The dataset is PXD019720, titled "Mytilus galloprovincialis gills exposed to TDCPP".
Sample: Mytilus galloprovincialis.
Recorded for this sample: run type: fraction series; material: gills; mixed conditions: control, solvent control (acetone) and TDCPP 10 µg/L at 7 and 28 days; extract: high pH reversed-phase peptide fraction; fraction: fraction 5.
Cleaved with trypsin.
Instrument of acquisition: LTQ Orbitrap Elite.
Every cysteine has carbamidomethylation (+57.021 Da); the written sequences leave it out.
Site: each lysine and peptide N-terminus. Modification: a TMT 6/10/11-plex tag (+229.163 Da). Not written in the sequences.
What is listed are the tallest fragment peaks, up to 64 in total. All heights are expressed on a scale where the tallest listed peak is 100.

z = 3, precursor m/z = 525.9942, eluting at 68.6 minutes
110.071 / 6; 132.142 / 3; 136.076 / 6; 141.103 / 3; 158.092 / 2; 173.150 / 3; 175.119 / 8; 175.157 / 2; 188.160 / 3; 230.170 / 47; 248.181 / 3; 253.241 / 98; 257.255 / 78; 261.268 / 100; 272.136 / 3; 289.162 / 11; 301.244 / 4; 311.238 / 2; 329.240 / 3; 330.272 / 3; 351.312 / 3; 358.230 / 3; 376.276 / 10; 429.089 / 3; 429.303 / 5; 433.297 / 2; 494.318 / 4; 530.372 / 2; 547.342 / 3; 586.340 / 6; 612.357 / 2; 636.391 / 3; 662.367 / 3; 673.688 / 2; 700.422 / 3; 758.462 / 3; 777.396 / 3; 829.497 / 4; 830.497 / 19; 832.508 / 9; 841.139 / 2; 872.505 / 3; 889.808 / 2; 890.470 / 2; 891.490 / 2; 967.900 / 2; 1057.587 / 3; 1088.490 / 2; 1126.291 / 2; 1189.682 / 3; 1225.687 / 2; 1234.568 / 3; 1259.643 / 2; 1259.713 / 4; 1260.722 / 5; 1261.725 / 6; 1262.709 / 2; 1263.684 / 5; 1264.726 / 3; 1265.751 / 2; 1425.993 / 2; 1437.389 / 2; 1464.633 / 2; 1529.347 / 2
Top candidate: VKIDDNGK
Confidence in the match: 90%
Next best: n/a
Molecular formula: C61[13C]12H125N14[15N]3O20; Precursor mass error: +0.5 ppm; Taxon: Mytilus galloprovincialis; Order not shown by the fragments: none
Assignments: y1 376.276, y2 433.297, y3 547.342, y4 662.367, y5 777.396, y6 890.470, b1 329.240, a1 301.244, intact tag 230.170